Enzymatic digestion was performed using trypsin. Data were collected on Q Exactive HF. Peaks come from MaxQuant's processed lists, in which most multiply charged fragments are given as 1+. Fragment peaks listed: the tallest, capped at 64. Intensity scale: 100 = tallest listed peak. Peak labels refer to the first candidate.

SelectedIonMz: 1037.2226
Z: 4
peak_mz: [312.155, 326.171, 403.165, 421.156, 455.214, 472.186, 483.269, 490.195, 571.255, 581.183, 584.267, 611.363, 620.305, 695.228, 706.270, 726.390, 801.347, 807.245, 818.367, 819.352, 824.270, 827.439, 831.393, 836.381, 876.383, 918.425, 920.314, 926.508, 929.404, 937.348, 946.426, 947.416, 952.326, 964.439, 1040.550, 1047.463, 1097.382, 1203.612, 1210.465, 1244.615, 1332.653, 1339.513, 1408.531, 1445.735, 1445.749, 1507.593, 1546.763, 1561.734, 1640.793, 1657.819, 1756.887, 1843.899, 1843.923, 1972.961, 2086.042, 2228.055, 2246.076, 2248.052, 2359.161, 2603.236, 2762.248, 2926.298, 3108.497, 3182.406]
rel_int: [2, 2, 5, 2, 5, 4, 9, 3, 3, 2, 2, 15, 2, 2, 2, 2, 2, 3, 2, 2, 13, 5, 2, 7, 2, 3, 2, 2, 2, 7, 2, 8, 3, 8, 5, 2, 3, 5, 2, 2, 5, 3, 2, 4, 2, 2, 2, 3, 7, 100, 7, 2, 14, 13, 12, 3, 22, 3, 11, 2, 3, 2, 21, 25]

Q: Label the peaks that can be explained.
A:
483.269 y4
611.363 y5
726.390 y6
827.439 y7
926.508 y8
1040.550 y9
1203.612 y10
1332.653 y11
1445.735 y12
1657.819 y14
1756.887 y15
1843.923 y16
1972.961 y17
2086.042 y18
2246.076 y19
2359.161 y20
1244.615 y21 2+
3182.406 y26
836.381 b8
964.439 b10
1640.793 y14-NH3
2228.055 y19-H2O
706.270 b7-NH3
818.367 b8-H2O
819.352 b8-NH3
876.383 b9-NH3
946.426 b10-H2O
947.416 b10-NH3
312.155 internal VPD
326.171 internal PDL
403.165 internal EIC[Carbamidomethyl]
421.156 internal PC[Carbamidomethyl]Y
455.214 internal PDLE
490.195 internal C[Carbamidomethyl]LES
581.183 internal PC[Carbamidomethyl]YC[Carbamidomethyl]
695.228 internal PC[Carbamidomethyl]YC[Carbamidomethyl]N
824.270 internal PC[Carbamidomethyl]YC[Carbamidomethyl]NE

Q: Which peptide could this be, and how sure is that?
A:
  TDFSTGNIGAPC[Carbamidomethyl]YC[Carbamidomethyl]NEIC[Carbamidomethyl]LESVPDLEYNVTDKPNPR - firm, 99%

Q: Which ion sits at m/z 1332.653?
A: Ion: y11. m/z: 1332.653. Corresponds to the last 11 residues (EYNVTDKPNPR), charge 1+.

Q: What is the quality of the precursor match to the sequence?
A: Taking 1037.2186 as the calculated m/z, the error equals +3.9 ppm.

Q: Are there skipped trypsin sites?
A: Missed cleavages: none.

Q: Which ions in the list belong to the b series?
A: b8 and b10.